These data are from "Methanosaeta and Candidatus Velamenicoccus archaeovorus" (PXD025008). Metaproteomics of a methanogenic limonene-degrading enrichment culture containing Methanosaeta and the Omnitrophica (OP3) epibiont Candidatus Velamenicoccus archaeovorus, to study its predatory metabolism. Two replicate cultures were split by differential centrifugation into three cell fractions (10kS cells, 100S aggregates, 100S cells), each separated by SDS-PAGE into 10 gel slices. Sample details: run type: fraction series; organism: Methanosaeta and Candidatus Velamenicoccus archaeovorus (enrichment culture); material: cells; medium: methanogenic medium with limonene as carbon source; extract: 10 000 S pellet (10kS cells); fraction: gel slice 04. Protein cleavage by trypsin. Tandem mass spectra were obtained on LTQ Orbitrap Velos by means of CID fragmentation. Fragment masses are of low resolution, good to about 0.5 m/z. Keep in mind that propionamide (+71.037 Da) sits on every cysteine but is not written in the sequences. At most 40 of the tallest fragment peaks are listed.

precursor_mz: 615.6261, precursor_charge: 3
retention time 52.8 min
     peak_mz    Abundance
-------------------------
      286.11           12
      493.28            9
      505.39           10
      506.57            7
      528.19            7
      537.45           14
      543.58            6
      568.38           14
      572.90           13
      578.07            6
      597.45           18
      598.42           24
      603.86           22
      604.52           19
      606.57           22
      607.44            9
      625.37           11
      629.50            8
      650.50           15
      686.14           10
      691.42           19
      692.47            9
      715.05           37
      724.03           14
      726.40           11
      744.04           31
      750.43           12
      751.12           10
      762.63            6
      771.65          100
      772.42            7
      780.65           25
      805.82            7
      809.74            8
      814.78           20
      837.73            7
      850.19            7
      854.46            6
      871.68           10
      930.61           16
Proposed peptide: DGIIEYAASAQTGYETR
Confidence in the match: 99%
Next best: none
Elemental formula: C79H121N21O30
Calculated monoisotopic mass: 1843.8588 Da
Precursor error: -1.3 ppm
Explained intensity: 47%
Cleavages seen: 8 of 16
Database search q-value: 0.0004
Peak annotations: 286.11 b3, 528.19 b5, 568.38 y4, 578.07 y11++, 625.37 y5, 650.50 y12-H2O++, 691.42 b6, 692.47 b6 M+1, 715.05 y13-H2O++, 724.03 y13++, 726.40 y6, 771.65 y14-H2O++, 780.65 y14++, 854.46 y7